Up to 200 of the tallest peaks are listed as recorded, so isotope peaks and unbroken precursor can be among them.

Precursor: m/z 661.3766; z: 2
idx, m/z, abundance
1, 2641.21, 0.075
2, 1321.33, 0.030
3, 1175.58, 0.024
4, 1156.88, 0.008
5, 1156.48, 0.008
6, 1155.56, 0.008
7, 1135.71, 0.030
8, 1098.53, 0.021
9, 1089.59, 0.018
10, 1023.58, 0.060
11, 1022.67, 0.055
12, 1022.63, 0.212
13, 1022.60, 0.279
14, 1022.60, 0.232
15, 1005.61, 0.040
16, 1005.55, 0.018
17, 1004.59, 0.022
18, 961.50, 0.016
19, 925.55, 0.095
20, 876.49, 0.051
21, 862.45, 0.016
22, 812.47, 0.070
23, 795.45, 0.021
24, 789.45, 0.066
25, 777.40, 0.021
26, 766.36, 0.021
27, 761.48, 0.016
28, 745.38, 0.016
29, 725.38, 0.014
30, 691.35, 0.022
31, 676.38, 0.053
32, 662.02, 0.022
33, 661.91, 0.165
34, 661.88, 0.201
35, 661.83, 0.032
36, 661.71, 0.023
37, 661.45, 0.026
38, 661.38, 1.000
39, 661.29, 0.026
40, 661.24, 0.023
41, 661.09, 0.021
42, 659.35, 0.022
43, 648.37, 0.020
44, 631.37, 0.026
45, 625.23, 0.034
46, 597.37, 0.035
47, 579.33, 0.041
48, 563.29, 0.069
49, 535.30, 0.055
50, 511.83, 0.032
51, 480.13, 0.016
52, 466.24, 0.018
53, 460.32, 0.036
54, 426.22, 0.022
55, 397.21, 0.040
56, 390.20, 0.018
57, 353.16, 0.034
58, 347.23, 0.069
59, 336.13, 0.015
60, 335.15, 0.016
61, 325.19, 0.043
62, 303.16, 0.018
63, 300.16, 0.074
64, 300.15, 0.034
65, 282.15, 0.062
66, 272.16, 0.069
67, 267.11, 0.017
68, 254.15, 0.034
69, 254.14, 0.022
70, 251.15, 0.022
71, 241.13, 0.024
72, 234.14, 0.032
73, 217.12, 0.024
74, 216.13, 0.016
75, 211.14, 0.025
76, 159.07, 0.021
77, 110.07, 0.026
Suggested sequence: [Acetyl]-GSLPLNTHLLSK, 99%
Chemical formula: C59H100N16O18
Error: -1.1 ppm
Explained intensity: 49%
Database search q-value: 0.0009
Observed mass: 1320.739 Da
Assignments: imm H (110.07); a2 (159.07); y2-NH3 (217.12); y2 (234.14); a3 (272.16); b3-H2O (282.15); b3 (300.16); y3 (347.23); b4 (397.21); y4 (460.32); int LNTH (466.24); int PLNTH (563.29); b11-H2O++ (579.33); y5 (597.37); precursor++ (661.38); int PLNTHL (676.38); b7 (725.38); y7-NH3 (795.45); y7 (812.47); b8 (862.45); y8 (925.55); y9-H2O (1004.59); y9-NH3 (1005.55); y9 (1022.60)

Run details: The enzyme used for digestion was trypsin. What were the spectra measured on? TripleTOF 5600.